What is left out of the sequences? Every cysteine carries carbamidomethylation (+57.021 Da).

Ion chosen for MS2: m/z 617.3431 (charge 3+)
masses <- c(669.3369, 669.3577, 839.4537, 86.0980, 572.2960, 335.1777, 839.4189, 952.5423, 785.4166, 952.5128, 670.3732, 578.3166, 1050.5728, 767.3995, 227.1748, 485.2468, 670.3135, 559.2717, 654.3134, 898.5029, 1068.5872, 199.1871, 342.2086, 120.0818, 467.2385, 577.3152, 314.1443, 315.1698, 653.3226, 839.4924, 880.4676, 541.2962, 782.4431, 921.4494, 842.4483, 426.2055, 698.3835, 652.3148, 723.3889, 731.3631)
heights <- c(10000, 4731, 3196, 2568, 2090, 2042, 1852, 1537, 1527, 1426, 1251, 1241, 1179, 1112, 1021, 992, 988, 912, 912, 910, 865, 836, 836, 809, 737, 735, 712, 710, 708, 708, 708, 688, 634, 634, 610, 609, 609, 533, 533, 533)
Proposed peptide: LLDLENSLLGLPSFYR
Estimated confidence: 0.99
Mods: none
Theoretical neutral mass: 1848.9985 Da
Bonds covered: 10 of 15
Protein match: PX domain-containing protein kinase-like protein (PXK, Q7Z7A4)
Organism: Homo sapiens
Fragment assignments:
485.2468 y3
572.2960 y4
669.3369 y5
335.1777 y5++
782.4431 y6
839.4537 y7
952.5423 y8
227.1748 b2
342.2086 b3
698.3835 b6
785.4166 b7
898.5029 b8
1068.5872 b10
652.3148 y5-NH3
767.3995 b7-H2O
199.1871 a2
315.1698 internal NSL
86.0980 immonium L/I
120.0818 immonium F

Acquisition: The biological material was derived from Homo sapiens. Enzyme: trypsin. Mass spectrometer used: TripleTOF 5600.